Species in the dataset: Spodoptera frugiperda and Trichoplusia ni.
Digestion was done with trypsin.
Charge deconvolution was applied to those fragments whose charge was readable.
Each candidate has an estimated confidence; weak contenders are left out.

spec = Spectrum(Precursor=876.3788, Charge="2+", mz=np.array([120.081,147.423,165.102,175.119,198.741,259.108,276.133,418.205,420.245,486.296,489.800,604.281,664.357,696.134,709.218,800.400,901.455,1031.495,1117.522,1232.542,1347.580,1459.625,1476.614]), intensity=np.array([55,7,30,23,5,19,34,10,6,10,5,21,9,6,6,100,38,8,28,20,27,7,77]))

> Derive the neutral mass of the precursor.
The neutral mass is 1750.743 Da, from (m/z − 1.00728) × 2.

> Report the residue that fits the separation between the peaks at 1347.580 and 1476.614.
The distance between the peaks is 129.034, which fits the residue mass of glutamate (E), 129.043.

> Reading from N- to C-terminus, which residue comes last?
Arginine (R)

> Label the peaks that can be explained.
175.119	y(1)
418.205	y(3)
604.281	y(4)
800.400	y(6)
901.455	y(7)
1117.522	y(9)
1232.542	y(10)
1347.580	y(11)
1476.614	y(12)
276.133	b(2)
259.108	b(2)-NH3
120.081	imm(F)

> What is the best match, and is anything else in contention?
FQEDDSETPVWQDR, 99%

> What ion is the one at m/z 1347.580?
m/z 1347.580 corresponds to y(11), i.e. the last 11 residues (DDSETPVWQDR), charge 1+.

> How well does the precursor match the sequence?
m/z (calc) = 876.3790; error = -0.2 ppm.

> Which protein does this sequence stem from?
26S proteasome non-ATPase regulatory subunit 6 (SFRICE_003221, A0A2H1VLE5, Spodoptera frugiperda), residues 80 to 93 (not unique: other genes encoding it, 2).